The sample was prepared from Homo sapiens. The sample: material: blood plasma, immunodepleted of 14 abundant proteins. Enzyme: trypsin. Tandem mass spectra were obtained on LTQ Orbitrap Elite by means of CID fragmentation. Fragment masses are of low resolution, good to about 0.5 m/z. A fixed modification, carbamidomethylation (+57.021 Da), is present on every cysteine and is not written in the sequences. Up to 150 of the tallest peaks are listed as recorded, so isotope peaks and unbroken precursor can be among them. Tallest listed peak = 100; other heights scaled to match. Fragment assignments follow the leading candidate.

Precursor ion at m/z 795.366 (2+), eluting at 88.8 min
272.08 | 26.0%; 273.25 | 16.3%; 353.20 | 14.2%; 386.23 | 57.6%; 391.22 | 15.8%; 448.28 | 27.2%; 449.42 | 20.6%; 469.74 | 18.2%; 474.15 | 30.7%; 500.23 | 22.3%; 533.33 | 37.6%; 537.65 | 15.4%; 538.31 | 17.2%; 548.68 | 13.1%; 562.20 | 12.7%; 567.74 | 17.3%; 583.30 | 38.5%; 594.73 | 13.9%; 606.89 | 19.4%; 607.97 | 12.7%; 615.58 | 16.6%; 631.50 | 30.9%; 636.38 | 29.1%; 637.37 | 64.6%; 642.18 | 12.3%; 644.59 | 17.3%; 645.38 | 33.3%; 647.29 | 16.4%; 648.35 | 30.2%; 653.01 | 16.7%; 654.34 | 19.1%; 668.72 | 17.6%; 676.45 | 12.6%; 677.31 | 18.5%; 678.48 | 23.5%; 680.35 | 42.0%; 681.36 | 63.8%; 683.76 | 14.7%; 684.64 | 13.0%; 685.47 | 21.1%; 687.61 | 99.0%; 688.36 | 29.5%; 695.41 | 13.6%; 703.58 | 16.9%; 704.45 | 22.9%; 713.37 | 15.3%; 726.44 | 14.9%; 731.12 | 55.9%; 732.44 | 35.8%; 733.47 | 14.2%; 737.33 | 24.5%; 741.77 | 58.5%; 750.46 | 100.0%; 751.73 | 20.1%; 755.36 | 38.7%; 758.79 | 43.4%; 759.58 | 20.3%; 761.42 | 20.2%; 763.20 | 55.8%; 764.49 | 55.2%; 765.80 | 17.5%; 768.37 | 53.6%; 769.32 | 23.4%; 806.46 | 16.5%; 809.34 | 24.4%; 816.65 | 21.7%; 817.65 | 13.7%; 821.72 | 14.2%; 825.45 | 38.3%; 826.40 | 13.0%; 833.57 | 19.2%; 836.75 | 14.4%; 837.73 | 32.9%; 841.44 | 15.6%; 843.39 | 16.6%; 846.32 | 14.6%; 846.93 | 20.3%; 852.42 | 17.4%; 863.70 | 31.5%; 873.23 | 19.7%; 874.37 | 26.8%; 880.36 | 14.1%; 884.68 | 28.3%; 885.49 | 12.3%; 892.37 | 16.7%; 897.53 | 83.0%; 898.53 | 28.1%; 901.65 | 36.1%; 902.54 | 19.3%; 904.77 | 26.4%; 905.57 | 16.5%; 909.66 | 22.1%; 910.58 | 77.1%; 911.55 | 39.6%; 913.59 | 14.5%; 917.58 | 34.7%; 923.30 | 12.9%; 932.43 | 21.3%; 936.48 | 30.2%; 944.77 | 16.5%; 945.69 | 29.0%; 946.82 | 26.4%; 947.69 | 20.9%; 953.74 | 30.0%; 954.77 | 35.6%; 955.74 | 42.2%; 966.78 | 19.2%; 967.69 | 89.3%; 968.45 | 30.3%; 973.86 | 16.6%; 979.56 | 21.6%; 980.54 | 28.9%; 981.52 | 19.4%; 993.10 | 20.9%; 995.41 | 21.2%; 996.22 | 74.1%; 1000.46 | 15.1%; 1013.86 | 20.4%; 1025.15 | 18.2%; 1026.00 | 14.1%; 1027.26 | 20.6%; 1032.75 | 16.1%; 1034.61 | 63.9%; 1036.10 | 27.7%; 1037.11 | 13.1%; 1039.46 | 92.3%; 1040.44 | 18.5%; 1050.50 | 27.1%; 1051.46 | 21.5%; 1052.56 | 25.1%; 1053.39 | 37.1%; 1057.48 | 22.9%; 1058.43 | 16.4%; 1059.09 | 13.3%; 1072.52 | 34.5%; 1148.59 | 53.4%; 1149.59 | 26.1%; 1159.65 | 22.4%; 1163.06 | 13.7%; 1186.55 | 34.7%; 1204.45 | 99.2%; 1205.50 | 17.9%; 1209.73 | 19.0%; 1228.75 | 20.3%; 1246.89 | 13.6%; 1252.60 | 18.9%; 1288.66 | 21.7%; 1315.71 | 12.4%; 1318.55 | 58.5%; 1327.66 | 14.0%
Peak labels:
- y2 +PR, 272.08
- y3 +N, 386.23
- y4 +F, 533.33
- y5 +F, 680.35
- y8 +YQT, 1072.52
- y10 +SE, 1288.66
- y12^2+ +AT, 731.12
- b6, 681.36
- b7 +Q, 809.34
- b9 +TF, 1057.48
- b10 +F, 1204.45
- b11 +N, 1318.55
- b5-18, 500.23
- b8-18, 892.37
- b9-18, 1039.46
- b10-18, 1186.55
- b9 13C, 1058.43
- b10 13C, 1205.50
Putative peptide: [Formyl]-TATSEYQTFFNPR (fairly confident, 90%)
Modified residues: formylation on the N-terminus | Chemical formula: C71H100N18O24 | Calculated monoisotopic mass: 1588.7158 Da | Share of listed intensity explained: 18% | Cleavages seen: 9 of 12 | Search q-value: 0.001 | Protein: Prothrombin (F2, P00734) | Species: Homo sapiens